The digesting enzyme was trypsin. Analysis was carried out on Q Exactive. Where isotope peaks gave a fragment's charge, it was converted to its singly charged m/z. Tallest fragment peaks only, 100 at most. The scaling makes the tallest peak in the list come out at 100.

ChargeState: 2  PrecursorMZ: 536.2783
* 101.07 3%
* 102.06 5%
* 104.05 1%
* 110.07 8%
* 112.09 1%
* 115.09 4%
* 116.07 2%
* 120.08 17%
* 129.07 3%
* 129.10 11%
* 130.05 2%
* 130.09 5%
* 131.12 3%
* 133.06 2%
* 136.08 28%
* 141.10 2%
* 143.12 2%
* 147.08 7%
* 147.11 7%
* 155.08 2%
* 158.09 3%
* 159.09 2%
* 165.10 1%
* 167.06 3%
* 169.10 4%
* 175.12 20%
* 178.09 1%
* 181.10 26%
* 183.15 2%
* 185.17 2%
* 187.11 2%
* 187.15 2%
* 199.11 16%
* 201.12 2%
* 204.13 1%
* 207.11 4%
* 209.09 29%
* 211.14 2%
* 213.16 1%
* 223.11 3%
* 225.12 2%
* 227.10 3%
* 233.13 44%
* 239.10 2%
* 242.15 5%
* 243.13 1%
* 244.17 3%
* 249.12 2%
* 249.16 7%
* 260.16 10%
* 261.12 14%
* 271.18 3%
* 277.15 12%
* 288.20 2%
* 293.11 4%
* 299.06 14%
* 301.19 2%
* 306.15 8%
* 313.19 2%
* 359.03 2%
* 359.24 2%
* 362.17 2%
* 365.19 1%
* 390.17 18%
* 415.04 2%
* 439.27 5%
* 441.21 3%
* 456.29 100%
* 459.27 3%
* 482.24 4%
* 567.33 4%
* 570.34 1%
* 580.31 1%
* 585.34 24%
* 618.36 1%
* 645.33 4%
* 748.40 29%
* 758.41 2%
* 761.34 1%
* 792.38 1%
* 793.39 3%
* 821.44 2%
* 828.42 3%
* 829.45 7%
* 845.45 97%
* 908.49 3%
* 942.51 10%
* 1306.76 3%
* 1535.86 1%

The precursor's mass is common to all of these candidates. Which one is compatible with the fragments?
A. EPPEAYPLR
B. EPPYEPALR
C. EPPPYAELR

B = EPPYEPALR. The b and y ion matches total 6 for A, 9 for B and 6 for C.

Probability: 0.99
Peak identities: {"a1": 102.06, "Imm-R-NH3": 112.09, "Imm-Y": 136.08, "internal-PA-CO": 141.10, "y1-NH3": 158.09, "internal-PA": 169.10, "y1": 175.12, "a2": 199.11, "b2-H2O": 209.09, "b2": 227.10, "internal-PY-CO": 233.13, "internal-PY": 261.12, "y2-NH3": 271.18, "y2": 288.20, "internal-YE": 293.11, "b3-H2O": 306.15, "y3": 359.24, "internal-PYE": 390.17, "y4-NH3": 439.27, "y4": 456.29, "y5-H2O": 567.33, "y5": 585.34, "y6": 748.40, "y7-NH3": 828.42, "y7": 845.45, "y8": 942.51}